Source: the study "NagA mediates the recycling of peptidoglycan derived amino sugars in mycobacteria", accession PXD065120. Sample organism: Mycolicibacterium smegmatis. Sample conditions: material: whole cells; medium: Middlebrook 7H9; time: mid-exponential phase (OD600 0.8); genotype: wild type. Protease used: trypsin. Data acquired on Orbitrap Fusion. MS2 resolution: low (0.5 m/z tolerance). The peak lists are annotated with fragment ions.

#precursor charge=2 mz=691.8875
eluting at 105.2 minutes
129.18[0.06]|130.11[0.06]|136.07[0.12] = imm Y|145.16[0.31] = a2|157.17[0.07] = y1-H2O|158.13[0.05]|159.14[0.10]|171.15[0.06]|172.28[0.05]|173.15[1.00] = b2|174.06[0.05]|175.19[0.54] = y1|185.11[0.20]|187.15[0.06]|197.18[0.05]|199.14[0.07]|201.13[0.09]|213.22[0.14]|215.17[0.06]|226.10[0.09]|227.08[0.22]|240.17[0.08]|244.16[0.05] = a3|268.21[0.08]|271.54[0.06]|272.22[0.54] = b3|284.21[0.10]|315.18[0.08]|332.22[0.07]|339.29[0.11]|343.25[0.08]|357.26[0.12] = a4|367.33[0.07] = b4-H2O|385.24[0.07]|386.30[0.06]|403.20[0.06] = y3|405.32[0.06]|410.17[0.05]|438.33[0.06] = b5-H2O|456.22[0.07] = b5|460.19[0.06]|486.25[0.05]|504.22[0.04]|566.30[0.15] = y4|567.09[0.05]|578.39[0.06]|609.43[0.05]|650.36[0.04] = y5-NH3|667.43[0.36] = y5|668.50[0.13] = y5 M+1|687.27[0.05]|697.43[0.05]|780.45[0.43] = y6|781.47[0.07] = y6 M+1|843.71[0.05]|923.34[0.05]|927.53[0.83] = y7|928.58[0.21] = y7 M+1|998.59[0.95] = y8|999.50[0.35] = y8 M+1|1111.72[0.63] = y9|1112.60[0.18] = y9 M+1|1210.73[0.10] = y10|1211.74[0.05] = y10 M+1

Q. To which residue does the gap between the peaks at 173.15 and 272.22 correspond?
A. The residue mass of valine (V) is 99.07, which matches the gap of 99.07.

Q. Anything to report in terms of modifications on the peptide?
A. No modification to report.

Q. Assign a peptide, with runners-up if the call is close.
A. TAVLAFLTYIDR, probability 99%

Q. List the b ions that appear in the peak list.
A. b2, b3 and b5.

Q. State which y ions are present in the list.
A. y1, y3, y4, y5, y6, y7, y8, y9 and y10.